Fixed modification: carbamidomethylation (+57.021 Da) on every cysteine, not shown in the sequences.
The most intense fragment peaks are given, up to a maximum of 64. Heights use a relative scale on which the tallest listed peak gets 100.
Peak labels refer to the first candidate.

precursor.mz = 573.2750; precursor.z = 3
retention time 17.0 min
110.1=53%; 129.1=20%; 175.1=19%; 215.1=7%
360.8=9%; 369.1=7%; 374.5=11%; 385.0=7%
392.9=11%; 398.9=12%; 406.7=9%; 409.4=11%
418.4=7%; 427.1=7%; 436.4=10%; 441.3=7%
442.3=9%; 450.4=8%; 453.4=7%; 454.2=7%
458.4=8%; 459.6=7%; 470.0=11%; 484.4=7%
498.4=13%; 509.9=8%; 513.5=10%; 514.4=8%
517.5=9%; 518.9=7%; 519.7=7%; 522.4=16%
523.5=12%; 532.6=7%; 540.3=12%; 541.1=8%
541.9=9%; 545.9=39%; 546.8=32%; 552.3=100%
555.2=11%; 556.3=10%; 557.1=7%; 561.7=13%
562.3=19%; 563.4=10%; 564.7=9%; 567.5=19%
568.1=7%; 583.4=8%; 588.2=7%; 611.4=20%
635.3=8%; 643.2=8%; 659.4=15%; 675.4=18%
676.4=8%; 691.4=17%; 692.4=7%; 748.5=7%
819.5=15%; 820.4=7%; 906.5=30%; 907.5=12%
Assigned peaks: 175.1 is y1+, 691.4 is y5+, 819.5 is y6+, 906.5 is y7+, 522.4 is y8++, 675.4 is b5+, 406.7 is b6++, 450.4 is b7++, 441.3 is b7-H2O++, 129.1 is a1+, 562.3 is y4+ or b4+, 567.5 is parent-H2O+++, 110.1 is H immonium, 676.4 is b5+ 13C, 692.4 is y5+ 13C, 820.4 is y6+ 13C, 907.5 is y7+ 13C
Assignment: RM[Oxidation]EELHSQEMQKR
Reliability: 99%
Calculated mass: 1716.8036 Da | Mass error: -0.2 ppm | Matched intensity: 33% | Protein match: Splicing factor, proline- and glutamine-rich (Sfpq, Q8VIJ6) | Position in protein: 540-552 | Organism: Mus musculus | Neutral mass: 1716.803 Da | Residues the ladder does not order: R1-L5, E9-K12

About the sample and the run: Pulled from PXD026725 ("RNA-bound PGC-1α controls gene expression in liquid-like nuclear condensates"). In terms of species, the sample is from Mus musculus. Proteins were proteolysed with trypsin. The fragment scans are low resolution (about ±0.5 m/z).